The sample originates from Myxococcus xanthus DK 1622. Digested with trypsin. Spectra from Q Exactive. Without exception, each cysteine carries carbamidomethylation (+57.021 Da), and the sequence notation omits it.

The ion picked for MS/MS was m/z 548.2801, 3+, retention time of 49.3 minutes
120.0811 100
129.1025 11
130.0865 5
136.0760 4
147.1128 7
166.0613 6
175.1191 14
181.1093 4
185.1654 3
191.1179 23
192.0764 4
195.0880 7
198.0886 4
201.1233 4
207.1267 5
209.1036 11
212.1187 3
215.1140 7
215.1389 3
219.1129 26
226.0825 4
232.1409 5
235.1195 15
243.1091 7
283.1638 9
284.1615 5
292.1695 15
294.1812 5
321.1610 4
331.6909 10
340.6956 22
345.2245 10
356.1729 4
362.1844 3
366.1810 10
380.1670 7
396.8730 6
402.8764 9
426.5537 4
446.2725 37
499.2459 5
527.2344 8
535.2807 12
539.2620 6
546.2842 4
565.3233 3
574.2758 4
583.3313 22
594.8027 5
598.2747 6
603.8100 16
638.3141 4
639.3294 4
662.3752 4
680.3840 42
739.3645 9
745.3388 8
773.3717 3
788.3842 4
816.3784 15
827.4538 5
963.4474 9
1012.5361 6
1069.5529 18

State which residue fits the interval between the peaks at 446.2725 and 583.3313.
The distance between the peaks is 137.0588, which fits the residue mass of histidine (H), 137.0589.

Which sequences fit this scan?
FAFAHGGGAFPHTLGR (0.99)

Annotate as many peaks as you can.
m/z 120.0811: immonium F
m/z 175.1191: y1
m/z 181.1093: int(AH-CO)
m/z 191.1179: a2
m/z 195.0880: int(HG)
m/z 209.1036: int(AH)
m/z 215.1140: y2-NH3
m/z 215.1389: int(TL)
m/z 219.1129: b2
m/z 232.1409: y2
m/z 235.1195: int(PH)
m/z 243.1091: int(GGGA)
m/z 283.1638: y5-H2O++
m/z 292.1695: y5++
m/z 331.6909: y6-H2O++
m/z 340.6956: y6++
m/z 345.2245: y3
m/z 356.1729: int(FAH)
m/z 366.1810: b3
m/z 426.5537: y13+++
m/z 446.2725: y4
m/z 535.2807: y11++
m/z 546.2842: a5
m/z 565.3233: y5-H2O
m/z 574.2758: b5
m/z 583.3313: y5
m/z 594.8027: y12-H2O++
m/z 603.8100: y12++
m/z 639.3294: y13++
m/z 662.3752: y6-H2O
m/z 680.3840: y6
m/z 745.3388: b8
m/z 788.3842: a9
m/z 816.3784: b9
m/z 827.4538: y7
m/z 963.4474: b10
m/z 1012.5361: y10
m/z 1069.5529: y11